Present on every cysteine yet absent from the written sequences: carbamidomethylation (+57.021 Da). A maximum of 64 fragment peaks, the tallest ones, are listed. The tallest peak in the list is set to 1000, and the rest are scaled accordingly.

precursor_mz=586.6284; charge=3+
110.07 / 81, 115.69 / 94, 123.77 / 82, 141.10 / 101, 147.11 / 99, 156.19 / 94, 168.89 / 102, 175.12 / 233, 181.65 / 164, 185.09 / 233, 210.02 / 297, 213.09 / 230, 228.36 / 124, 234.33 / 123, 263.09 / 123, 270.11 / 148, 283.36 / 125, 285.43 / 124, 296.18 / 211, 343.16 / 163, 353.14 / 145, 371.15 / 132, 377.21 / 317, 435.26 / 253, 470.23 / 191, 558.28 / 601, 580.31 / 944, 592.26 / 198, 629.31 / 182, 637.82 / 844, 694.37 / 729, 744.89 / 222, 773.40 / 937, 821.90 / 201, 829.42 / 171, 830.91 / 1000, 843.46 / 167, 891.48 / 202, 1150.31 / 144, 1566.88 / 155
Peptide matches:
  PDGTIDGGHPQRPASPR | highly likely
Elemental formula: C73H116N26O25
Theoretical neutral mass: 1756.8605 Da
Share of listed intensity explained: 62%
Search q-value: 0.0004
Protein match: Probable exodeoxyribonuclease III protein XthA (Exonuclease III) (EXO III) (AP endonuclease VI) (xthA, P96273)
Protein positions: 2-18
Species: Mycobacterium tuberculosis
Measured neutral mass: 1756.863 Da
Order not shown by the fragments: G7-P16
Fragment ions: {"110.07": "imm(H)", "175.12": "y1", "185.09": "a2", "213.09": "b2", "270.11": "b3", "343.16": "a4", "353.14": "b4-H2O", "371.15": "b4", "580.31": "y11++", "629.31": "y12-NH3++", "637.82": "y12++", "694.37": "y13++", "744.89": "y14++", "773.40": "y15++", "821.90": "y16-H2O++", "830.91": "y16++", "891.48": "y8-NH3"}

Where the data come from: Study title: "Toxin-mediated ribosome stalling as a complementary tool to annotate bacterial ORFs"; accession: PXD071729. Sample from Mycobacterium tuberculosis H37Rv. Protease for the digest: trypsin. The mass spectrometer used for acquisition was Orbitrap Eclipse.